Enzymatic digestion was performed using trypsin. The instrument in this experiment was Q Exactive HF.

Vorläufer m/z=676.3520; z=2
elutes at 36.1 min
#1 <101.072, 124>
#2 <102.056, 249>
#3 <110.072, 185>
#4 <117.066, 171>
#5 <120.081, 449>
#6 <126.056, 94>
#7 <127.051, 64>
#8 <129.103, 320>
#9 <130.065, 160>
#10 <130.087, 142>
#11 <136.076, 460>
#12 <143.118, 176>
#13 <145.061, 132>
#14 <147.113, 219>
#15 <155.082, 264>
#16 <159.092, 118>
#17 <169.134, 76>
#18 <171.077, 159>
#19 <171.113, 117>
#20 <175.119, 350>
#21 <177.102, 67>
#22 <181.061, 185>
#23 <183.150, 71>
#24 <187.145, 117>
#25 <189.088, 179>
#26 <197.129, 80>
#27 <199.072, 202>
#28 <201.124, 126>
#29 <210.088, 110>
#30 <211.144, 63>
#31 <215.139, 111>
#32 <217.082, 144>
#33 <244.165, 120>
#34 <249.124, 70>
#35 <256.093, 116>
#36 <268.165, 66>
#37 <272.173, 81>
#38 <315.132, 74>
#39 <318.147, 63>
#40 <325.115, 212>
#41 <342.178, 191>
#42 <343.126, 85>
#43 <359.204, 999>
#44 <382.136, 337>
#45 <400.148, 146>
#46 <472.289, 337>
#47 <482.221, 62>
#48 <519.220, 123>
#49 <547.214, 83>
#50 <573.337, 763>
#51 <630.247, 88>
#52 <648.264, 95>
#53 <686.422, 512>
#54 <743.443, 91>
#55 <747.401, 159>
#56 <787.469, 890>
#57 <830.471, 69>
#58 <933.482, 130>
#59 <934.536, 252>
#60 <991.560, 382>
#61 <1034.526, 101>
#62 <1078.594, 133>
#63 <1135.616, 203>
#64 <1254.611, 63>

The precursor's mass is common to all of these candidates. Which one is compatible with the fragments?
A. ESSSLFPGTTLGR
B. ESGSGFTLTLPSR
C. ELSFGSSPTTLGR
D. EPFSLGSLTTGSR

Best fit: B
Matches (b and y ions) = 3 for A, 11 for B, 1 for C and 1 for D.

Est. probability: 0.99
Annotated peaks: 102.06 = a1 | 117.07 = internal-SG-CO | 120.08 = immonium F | 127.05 = internal-SG-H2O | 145.06 = internal-SG | 175.12 = y1 | 183.15 = internal-LP-CO | 187.15 = internal-TL-CO | 189.09 = a2 | 197.13 = internal-TL-H2O | 199.07 = b2-H2O | 211.14 = internal-LP | 215.14 = internal-TL | 217.08 = b2 | 249.12 = internal-FT | 256.09 = b3-H2O | 342.18 = y3-NH3 | 343.13 = b4-H2O | 359.20 = y3 | 400.15 = b5-H2O | 472.29 = y4 | 547.21 = b6-H2O | 573.34 = y5 | 648.26 = b7-H2O | 686.42 = y6 | 787.47 = y7 | 934.54 = y8 | 991.56 = y9 | 1078.59 = y10 | 1135.62 = y11